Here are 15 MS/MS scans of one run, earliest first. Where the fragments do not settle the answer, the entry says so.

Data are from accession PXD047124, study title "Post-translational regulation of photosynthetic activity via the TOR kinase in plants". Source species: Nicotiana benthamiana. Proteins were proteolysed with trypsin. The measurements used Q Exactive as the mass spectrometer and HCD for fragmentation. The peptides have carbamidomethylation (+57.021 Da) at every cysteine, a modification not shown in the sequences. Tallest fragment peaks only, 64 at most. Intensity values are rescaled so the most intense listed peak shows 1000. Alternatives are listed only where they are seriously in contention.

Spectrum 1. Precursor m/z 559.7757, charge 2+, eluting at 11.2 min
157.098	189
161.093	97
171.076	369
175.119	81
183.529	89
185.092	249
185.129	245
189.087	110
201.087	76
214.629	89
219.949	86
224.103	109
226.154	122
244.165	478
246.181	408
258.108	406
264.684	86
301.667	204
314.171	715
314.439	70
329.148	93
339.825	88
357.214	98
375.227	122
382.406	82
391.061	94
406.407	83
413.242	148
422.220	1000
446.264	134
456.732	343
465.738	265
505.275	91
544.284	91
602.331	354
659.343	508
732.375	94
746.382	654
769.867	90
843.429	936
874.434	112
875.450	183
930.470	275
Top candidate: STSPSGPGATTR
ID confidence: very strong
Modified residues: none
Share of listed intensity explained: 61%
Bond coverage: 7 of 11
Precursor neutral mass: 1117.537 Da
Interpreted peaks:
- y1, 175.12
- y5, 505.28
- y6, 602.33
- y6^2+, 301.67
- y7, 659.34
- y8, 746.38
- y9, 843.43
- y9^2+, 422.22
- y10, 930.47
- y10^2+, 465.74
- b2, 189.09
- y10-H2O^2+, 456.73
- b2-H2O, 171.08
- b3-H2O, 258.11
- a2, 161.09
- int SP-CO, 157.10
- int SP, 185.09
- int SPSG, 329.15

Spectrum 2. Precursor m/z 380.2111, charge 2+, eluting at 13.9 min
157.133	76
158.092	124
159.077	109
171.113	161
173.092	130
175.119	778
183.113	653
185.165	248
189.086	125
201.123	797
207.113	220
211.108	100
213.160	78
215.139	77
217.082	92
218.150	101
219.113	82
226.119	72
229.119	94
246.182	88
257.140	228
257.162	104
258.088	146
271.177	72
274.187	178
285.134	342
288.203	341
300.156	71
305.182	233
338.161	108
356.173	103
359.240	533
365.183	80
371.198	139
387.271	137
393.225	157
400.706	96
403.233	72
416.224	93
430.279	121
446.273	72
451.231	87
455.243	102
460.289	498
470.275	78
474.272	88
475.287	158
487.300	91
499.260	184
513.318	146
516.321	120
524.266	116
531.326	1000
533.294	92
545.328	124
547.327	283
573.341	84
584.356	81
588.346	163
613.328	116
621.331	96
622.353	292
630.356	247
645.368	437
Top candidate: HFAVSAK
ID confidence: strong
Modified residues: none
Share of listed intensity explained: 21%
Bond coverage: 5 of 6
Precursor neutral mass: 758.408 Da
Interpreted peaks:
- y2, 218.15
- y3, 305.18
- y5, 475.29
- y6, 622.35
- b2, 285.13
- b3, 356.17
- b4, 455.24
- y2-NH3, 201.12
- b3-H2O, 338.16
- b5-H2O, 524.27
- a2, 257.14

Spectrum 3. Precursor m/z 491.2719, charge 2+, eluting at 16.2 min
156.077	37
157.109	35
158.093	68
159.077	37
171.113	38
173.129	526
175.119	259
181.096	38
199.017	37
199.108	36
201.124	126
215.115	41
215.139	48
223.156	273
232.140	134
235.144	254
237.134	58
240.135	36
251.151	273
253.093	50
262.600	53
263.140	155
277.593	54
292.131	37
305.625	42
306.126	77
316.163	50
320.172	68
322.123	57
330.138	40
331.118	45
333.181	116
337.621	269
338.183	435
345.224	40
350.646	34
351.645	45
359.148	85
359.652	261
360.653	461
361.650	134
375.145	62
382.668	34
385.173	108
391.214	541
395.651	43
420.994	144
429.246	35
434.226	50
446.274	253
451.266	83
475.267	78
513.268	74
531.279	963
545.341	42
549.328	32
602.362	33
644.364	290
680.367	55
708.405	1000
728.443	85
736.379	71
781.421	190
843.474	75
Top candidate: TVHIPTGEK
ID confidence: strong
Modified residues: none
Share of listed intensity explained: 38%
Bond coverage: 5 of 8
Precursor neutral mass: 980.529 Da
Interpreted peaks:
- y3, 333.18
- y4, 434.23
- y5, 531.28
- y6, 644.36
- y7, 781.42
- y7^2+, 391.21
- b2, 201.12
- b3, 338.18
- b4, 451.27
- y5-H2O, 513.27
- b3-H2O, 320.17
- a2, 173.13
- int PTGE, 385.17

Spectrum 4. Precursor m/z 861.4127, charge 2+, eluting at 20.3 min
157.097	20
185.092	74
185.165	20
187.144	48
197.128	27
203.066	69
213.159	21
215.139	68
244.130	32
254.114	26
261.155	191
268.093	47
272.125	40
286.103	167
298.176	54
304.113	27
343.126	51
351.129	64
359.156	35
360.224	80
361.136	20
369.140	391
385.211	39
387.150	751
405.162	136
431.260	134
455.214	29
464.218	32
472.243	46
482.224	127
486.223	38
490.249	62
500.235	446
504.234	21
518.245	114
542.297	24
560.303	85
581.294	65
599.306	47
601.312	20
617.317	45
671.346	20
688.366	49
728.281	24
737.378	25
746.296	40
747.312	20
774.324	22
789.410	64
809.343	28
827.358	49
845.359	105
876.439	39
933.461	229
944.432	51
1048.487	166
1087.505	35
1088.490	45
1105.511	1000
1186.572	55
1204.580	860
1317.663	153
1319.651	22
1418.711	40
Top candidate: DSTTIVGDGSTQEAVNK
ID confidence: very strong
Modified residues: none
Share of listed intensity explained: 79%
Bond coverage: 14 of 16
Precursor neutral mass: 1720.811 Da
Interpreted peaks:
- y2, 261.16
- y3, 360.22
- y4, 431.26
- y5, 560.30
- y6, 688.37
- y7, 789.41
- y8, 876.44
- y9, 933.46
- y10, 1048.49
- y11, 1105.51
- y12, 1204.58
- y13, 1317.66
- y14, 1418.71
- b2, 203.07
- b3, 304.11
- b4, 405.16
- b5, 518.25
- b6, 617.32
- y2-NH3, 244.13
- y5-H2O, 542.30
- y11-H2O, 1087.51
- y11-NH3, 1088.49
- y12-H2O, 1186.57
- b3-H2O, 286.10
- b4-H2O, 387.15
- b5-H2O, 500.24
- b6-H2O, 599.31
- a5, 490.25
- int VG, 157.10
- int IV-CO, 185.17
- int TI-CO, 187.14
- int TI-H2O, 197.13
- int IV, 213.16
- int TI, 215.14
- int VGD, 272.13
- int TQE, 359.16
- int DGST, 361.14
- int IVGD, 385.21

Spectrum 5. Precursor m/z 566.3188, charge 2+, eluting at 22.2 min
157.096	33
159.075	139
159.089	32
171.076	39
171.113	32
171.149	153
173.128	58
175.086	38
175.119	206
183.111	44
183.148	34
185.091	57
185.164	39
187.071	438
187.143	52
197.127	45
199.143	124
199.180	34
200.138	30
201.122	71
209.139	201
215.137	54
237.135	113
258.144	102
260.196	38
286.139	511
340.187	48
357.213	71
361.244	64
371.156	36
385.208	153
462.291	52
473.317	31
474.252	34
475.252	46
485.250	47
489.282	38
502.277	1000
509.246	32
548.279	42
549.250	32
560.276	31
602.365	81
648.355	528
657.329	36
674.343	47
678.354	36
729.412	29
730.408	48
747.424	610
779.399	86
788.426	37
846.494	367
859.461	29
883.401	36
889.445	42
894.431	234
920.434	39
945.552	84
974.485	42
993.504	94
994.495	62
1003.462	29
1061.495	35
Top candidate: GEVVVGETTLK
ID confidence: very strong
Modified residues: none
Share of listed intensity explained: 51%
Bond coverage: 7 of 10
Precursor neutral mass: 1130.623 Da
Interpreted peaks:
- y2, 260.20
- y3, 361.24
- y4, 462.29
- y6, 648.36
- y7, 747.42
- y8, 846.49
- y9, 945.55
- b2, 187.07
- b3, 286.14
- b4, 385.21
- y7-H2O, 729.41
- a2, 159.08
- a3, 258.14
- a4, 357.21
- int VG, 157.10
- int VV-CO, 171.15
- int TL-CO, 187.14
- int TL-H2O, 197.13
- int VV, 199.14
- int TL, 215.14

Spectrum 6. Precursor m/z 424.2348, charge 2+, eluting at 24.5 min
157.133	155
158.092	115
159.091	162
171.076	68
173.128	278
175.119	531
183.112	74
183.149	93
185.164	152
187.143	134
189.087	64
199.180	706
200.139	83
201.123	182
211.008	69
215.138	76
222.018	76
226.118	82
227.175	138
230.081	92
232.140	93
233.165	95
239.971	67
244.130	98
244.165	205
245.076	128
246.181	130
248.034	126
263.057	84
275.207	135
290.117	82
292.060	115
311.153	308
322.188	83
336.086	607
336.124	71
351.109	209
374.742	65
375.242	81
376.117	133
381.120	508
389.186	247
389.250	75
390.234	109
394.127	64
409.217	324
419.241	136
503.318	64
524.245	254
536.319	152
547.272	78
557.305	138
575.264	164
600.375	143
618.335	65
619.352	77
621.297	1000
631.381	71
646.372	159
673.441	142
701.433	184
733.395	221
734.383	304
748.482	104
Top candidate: ILPDSFR
ID confidence: strong
Modified residues: none
Share of listed intensity explained: 34%
Bond coverage: 6 of 6
Precursor neutral mass: 846.455 Da
Interpreted peaks:
- y1, 175.12
- y2, 322.19
- y3, 409.22
- y4, 524.25
- y5, 621.30
- y5^2+, 311.15
- y6, 734.38
- b2, 227.18
- y1-NH3, 158.09
- a2, 199.18

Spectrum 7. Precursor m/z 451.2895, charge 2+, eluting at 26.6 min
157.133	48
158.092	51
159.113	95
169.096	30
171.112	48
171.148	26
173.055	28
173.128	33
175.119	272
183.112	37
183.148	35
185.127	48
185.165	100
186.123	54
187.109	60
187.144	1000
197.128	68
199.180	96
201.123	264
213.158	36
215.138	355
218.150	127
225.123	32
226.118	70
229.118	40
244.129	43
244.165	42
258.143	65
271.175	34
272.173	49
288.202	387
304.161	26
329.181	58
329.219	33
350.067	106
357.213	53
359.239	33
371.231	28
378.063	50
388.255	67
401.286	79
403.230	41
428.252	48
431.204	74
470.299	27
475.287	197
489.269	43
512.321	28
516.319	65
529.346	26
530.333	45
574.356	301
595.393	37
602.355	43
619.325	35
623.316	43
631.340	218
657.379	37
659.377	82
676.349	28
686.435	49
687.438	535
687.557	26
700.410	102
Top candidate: TLIVSGLAK
ID confidence: very strong
Modified residues: none
Share of listed intensity explained: 58%
Bond coverage: 5 of 8
Precursor neutral mass: 900.564 Da
Interpreted peaks:
- y2, 218.15
- y4, 388.26
- y5, 475.29
- y6, 574.36
- y7, 687.44
- b2, 215.14
- y2-NH3, 201.12
- y4-NH3, 371.23
- b2-H2O, 197.13
- a2, 187.14
- int LA-CO, 157.13
- int VS-CO, 159.11
- int VS-H2O, 169.10
- int GL, 171.11
- int LA, 185.13
- int IV-CO, 185.17
- int VS, 187.11
- int IV, 213.16
- int VSG-H2O, 226.12
- int VSG, 244.13
- int SGL, 258.14
- int SGLA, 329.18
- int IVSG, 357.21

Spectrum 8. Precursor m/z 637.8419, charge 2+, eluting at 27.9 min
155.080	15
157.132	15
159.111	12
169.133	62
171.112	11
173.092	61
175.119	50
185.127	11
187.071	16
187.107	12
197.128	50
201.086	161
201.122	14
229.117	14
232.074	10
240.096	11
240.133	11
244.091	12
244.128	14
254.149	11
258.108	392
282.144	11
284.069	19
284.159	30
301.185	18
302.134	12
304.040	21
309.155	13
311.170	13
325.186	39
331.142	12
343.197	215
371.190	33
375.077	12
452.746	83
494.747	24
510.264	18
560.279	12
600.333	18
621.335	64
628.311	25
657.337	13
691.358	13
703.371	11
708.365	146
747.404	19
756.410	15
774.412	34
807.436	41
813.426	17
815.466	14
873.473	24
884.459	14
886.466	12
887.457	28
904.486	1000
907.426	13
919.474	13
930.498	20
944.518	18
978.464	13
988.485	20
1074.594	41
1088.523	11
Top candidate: AEGIPVSPYSVR
ID confidence: strong
Modified residues: none
Share of listed intensity explained: 78%
Bond coverage: 7 of 11
Precursor neutral mass: 1273.669 Da
Interpreted peaks:
- y1, 175.12
- y5, 621.34
- y6, 708.37
- y7, 807.44
- y8, 904.49
- y8^2+, 452.75
- y10, 1074.59
- b2, 201.09
- b3, 258.11
- b4, 371.19
- y8-NH3, 887.46
- b3-H2O, 240.10
- a2, 173.09
- a4, 343.20
- int VS-CO, 159.11
- int PV-CO, 169.13
- int GI, 171.11
- int VS, 187.11
- int PV, 197.13
- int PVS, 284.16
Further peaks fit a co-eluting peptide: ADGFAGVFPEHK [z=2] - b2 187.07, b3 244.09, y4 510.26, y5 657.34, y7 813.43, y8 884.46

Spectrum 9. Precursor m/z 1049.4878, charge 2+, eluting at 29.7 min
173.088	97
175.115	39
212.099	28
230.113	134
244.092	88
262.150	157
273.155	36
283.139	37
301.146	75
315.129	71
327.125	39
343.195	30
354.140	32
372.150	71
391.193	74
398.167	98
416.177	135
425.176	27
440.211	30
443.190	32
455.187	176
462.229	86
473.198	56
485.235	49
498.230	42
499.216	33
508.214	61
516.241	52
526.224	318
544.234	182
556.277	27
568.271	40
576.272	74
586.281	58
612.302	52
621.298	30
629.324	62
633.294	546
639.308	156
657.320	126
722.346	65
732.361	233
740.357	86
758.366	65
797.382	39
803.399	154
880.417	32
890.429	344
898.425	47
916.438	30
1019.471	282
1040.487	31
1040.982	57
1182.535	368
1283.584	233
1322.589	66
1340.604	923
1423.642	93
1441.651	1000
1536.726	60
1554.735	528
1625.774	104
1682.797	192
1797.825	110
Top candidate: no reliable match
Precursor neutral mass: 2096.961 Da

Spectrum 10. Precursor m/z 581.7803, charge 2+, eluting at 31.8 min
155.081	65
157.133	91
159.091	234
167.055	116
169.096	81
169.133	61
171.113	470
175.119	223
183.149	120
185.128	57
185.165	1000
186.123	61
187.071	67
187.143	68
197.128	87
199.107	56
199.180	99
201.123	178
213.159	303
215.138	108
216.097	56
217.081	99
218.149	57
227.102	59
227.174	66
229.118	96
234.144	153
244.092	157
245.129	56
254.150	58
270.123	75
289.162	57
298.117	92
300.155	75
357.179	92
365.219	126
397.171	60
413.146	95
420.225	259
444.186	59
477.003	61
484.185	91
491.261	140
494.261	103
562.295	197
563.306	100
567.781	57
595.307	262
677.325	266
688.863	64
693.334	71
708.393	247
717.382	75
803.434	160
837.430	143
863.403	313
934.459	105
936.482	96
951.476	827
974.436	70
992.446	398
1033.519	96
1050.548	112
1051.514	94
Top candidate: AVEWDAAWSK
ID confidence: very strong
Modified residues: none
Share of listed intensity explained: 28%
Bond coverage: 7 of 9
Precursor neutral mass: 1161.546 Da
Interpreted peaks:
- y2, 234.14
- y3, 420.23
- y4, 491.26
- y5, 562.30
- y6, 677.33
- y7, 863.40
- y8, 992.45
- b2, 171.11
- b3, 300.16
- y8-H2O, 974.44
- int WDAA, 444.19
- W immonium, 159.09

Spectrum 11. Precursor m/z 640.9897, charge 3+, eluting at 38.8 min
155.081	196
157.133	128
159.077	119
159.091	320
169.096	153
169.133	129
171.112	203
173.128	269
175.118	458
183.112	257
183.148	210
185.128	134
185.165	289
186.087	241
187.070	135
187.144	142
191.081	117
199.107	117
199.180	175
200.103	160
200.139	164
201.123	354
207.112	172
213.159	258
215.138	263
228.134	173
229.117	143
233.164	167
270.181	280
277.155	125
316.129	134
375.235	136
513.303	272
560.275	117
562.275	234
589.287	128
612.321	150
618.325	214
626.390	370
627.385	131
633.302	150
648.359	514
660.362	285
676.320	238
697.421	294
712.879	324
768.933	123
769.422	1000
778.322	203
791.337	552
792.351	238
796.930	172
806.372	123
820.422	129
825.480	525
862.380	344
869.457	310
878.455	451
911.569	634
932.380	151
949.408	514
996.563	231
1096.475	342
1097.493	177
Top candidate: KGDIVLAQFSADNSWNR
ID confidence: moderate
Other contenders: KGDLVLAQFSADNSWNR (very weak)
The I/L forms fit the peaks equally well.
Precursor neutral mass: 1919.947 Da
Interpreted peaks for the first candidate:
- y1, 175.12
- y4, 562.28
- y5, 676.32
- y6, 791.34
- y7, 862.38
- y8, 949.41
- y9, 1096.48
- b5, 513.30
- b6, 626.39
- b7, 697.42
- b8, 825.48
- y8-NH3, 932.38
- b2-NH3, 169.10
- b4-NH3^2+, 199.11
- W immonium, 159.09

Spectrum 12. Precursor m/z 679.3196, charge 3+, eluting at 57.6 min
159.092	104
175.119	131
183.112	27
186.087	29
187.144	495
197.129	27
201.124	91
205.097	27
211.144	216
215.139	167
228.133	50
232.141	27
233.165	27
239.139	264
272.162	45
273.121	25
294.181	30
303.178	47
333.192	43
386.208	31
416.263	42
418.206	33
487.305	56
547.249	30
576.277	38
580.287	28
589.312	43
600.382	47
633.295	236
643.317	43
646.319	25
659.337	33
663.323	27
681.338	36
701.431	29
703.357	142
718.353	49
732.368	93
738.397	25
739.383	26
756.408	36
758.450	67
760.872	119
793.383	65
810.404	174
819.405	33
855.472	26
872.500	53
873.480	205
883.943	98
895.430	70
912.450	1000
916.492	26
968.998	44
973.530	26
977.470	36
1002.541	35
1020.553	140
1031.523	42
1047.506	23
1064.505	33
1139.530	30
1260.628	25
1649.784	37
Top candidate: unassigned
Precursor neutral mass: 2034.937 Da

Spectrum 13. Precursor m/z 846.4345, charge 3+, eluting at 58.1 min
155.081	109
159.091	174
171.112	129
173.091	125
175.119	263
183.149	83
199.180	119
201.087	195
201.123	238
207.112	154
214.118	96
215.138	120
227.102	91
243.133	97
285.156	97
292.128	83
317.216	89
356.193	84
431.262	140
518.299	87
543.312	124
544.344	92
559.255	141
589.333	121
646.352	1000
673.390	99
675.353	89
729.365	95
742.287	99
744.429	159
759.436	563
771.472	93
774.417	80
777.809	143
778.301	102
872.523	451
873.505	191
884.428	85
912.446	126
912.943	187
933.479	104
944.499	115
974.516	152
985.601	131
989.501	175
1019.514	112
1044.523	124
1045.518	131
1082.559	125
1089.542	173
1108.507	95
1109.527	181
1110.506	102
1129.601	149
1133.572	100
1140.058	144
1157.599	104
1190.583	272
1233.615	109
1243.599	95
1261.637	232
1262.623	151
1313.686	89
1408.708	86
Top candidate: AYGANVVVAVNAFATDTEAELNAVK
ID confidence: very strong
Modified residues: none
Share of listed intensity explained: 26%
Bond coverage: 14 of 24
Precursor neutral mass: 2536.282 Da
Interpreted peaks:
- y3, 317.22
- y4, 431.26
- y5, 544.34
- y6, 673.39
- y7, 744.43
- y9, 974.52
- y10, 1089.54
- y11, 1190.58
- y12, 1261.64
- y13, 1408.71
- y24^2+, 1233.62
- b3, 292.13
- b7, 675.35
- b8, 774.42
- b12, 1129.60
- y12-H2O, 1243.60
- b6-NH3, 559.26
- a2, 207.11
- int ANV, 285.16
- int AVNA, 356.19

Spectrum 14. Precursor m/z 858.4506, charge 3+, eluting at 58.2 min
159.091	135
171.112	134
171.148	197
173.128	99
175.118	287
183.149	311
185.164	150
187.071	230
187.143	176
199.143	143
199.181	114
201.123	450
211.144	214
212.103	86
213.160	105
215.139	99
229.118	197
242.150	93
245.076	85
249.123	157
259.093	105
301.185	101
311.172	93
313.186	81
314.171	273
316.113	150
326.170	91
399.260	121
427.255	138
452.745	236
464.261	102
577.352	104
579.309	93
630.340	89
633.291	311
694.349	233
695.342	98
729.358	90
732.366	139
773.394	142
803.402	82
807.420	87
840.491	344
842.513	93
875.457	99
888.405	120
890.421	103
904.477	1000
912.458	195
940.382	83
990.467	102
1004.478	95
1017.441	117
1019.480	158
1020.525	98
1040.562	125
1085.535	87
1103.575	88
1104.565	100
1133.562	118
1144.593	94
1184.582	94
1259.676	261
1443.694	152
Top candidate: VVDIPNSM(ox)TILDELLPISLEM(ox)AK
ID confidence: strong
Modified residues: oxidation on M8 and oxidation on M21
Share of listed intensity explained: 35%
Bond coverage: 8 of 22
Precursor neutral mass: 2572.330 Da
Interpreted peaks:
- y6, 694.35
- y7, 807.42
- y8, 904.48
- y8^2+, 452.75
- y11, 1259.68
- y11^2+, 630.34
- b2, 199.14
- b3, 314.17
- b4, 427.26
- b13, 1443.69
- y2-NH3, 201.12
- y3-CH4SO, 301.19
- a2, 171.15
- a4, 399.26
- int DIP, 326.17

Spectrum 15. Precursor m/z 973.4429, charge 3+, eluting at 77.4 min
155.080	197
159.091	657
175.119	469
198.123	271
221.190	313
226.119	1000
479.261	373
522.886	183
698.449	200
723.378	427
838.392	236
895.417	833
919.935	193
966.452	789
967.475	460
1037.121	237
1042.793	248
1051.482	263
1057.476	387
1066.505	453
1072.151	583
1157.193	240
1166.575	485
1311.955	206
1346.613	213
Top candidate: none found
Precursor neutral mass: 2917.307 Da